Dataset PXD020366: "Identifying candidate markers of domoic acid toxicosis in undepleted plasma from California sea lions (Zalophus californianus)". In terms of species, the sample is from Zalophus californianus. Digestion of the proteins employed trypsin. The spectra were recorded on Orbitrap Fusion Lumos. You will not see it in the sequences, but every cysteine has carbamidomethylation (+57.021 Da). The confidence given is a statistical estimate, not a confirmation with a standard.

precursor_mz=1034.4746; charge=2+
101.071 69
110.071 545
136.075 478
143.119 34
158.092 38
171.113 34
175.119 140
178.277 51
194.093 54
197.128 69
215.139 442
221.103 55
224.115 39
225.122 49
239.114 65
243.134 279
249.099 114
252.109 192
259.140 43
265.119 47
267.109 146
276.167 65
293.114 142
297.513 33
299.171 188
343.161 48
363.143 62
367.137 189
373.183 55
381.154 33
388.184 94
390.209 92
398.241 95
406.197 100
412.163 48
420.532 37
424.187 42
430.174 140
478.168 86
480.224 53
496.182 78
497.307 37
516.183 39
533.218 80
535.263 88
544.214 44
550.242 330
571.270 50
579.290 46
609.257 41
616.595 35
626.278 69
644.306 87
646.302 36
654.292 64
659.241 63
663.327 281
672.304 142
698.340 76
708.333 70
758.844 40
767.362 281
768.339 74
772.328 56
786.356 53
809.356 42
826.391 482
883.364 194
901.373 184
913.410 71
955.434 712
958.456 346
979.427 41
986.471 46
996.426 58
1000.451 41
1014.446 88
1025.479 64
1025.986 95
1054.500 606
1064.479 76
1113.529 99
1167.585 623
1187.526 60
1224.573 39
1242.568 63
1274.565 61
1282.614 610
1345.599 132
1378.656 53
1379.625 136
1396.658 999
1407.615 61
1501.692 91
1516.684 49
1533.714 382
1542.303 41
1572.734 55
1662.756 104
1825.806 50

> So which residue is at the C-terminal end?
Arginine (R)

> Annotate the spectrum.
110.071 = H immonium | 136.075 = Y immonium | 158.092 = y1-NH3 | 175.119 = y1 | 215.139 = a2 | 224.115 = internal-HN-CO | 225.122 = b2-H2O | 239.114 = internal-EH-CO | 243.134 = b2 | 249.099 = internal-EH-H2O | 252.109 = internal-HN | 259.140 = y2-NH3 | 265.119 = internal-YE-CO | 267.109 = internal-EH | 276.167 = y2 | 293.114 = internal-YE | 343.161 = internal-NDL | 363.143 = internal-EHN-H2O | 367.137 = internal-HND | 373.183 = y3-NH3 | 381.154 = internal-EHN | 388.184 = b3-H2O | 390.209 = y3 | 406.197 = b3 | 412.163 = internal-YEH-H2O | 430.174 = internal-YEH | 480.224 = internal-HNDL | 496.182 = internal-EHND | 533.218 = y4-NH3 | 544.214 = internal-YEHN | 550.242 = y4 | 644.306 = a5 | 646.302 = y5-NH3 | 654.292 = b5-H2O | 663.327 = y5 | 672.304 = b5 | 758.844 = y12-NH3 2+ | 767.362 = y12 2+ | 768.339 = b6-H2O | 809.356 = y6-NH3 | 826.391 = y6 | 883.364 = b7-H2O | 901.373 = b7 | 913.410 = y14 2+ | 955.434 = y7 | 1014.446 = b8 | 1025.479 = precursor-H2O 2+ | 1025.986 = precursor-H2O 2+ isotope | 1054.500 = y8 | 1113.529 = b9 | 1167.585 = y9 | 1242.568 = b10 | 1282.614 = y10 | 1378.656 = y11-H2O | 1379.625 = y11-NH3 | 1396.658 = y11 | 1501.692 = b12-NH3 | 1516.684 = y12-NH3 | 1533.714 = y12 | 1662.756 = y13 | 1825.806 = y14

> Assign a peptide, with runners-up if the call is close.
EIYEHNDLVEYICNTR (very strong)

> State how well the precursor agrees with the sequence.
A theoretical m/z of 1034.4757 puts the error at -1.0 ppm.

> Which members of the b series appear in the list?
b2, b3, b5, b7, b8, b9 and b10.

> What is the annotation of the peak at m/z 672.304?
The ion observed at m/z 672.304 is b5. It represents the first 5 residues (EIYEH), charge 1+.